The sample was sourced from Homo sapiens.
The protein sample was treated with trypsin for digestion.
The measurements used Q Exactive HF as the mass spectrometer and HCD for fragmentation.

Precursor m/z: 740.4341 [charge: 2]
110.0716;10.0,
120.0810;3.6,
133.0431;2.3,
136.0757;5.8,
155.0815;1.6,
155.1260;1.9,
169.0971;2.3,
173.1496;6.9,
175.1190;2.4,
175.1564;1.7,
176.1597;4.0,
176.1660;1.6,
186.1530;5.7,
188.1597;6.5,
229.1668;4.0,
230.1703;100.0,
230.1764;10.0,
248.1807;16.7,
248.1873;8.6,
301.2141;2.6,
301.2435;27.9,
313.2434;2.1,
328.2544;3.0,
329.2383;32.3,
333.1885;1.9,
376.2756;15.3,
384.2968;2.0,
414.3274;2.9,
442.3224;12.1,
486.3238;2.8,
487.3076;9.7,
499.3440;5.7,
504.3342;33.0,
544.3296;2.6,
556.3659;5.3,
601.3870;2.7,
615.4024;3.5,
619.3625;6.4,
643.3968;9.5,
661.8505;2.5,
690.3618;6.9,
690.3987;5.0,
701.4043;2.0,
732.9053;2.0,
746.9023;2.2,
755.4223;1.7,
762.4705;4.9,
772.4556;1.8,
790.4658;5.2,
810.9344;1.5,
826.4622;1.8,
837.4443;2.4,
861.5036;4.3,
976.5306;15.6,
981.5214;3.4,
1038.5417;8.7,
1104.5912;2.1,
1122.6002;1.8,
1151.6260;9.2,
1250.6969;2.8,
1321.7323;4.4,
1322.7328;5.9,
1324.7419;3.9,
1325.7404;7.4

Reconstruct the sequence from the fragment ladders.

A neutral mass of 1478.854 Da follows from the precursor at m/z 740.4341 with charge 2+.

Here is the y series, read from the C-terminus and starting from water plus a proton (19.018):
y1 376.2756: +357.2578 = K(+229.16)
y2 504.3342: +128.0586 = Q
y3 619.3625: +115.0283 = D
y4 690.3987: +71.0362 = A
y? 981.5214: +291.1227 = a gap that fits Q + Y (order open)
y? 1038.5417: +57.0203 = G
y? 1151.6260: +113.0843 = L/I
Step from the final y ion to the whole peptide (MH+): 328.23 = V with the terminal +229.16

Stepping through the b ions from the N-terminus, beginning from a proton (1.007):
b1 329.2383: +328.2310 = V with the terminal +229.16
b2 442.3224: +113.0841 = L/I
b3 499.3440: +57.0216 = G
b4 556.3659: +57.0219 = G
b5 643.3968: +87.0309 = S
b6 790.4658: +147.0690 = F
b7 861.5036: +71.0378 = A
b8 976.5306: +115.0270 = D
b9 1104.5912: +128.0606 = Q
From the last b ion to the whole peptide (MH+ - H2O): 357.26 = K(+229.16)

Matched peptide: [TMT6plex]-VLGGSFADQK[TMT6plex]. Calculated mass: 1478.850 Da. Telling L from I takes more than these masses.

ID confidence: very strong
Fragment matches: 120.08 imm. F, 230.17 intact tag, 301.24 a1, 329.24 b1, 376.28 y1, 414.33 a2, 442.32 b2, 486.32 y2-H2O, 487.31 y2-NH3, 499.34 b3, 504.33 y2, 556.37 b4, 615.40 a5, 619.36 y3, 643.40 b5, 690.40 y4, 762.47 a6, 772.46 b6-H2O, 790.47 b6, 861.50 b7, 976.53 b8, 981.52 y7, 1038.54 y8, 1104.59 b9, 1151.63 y9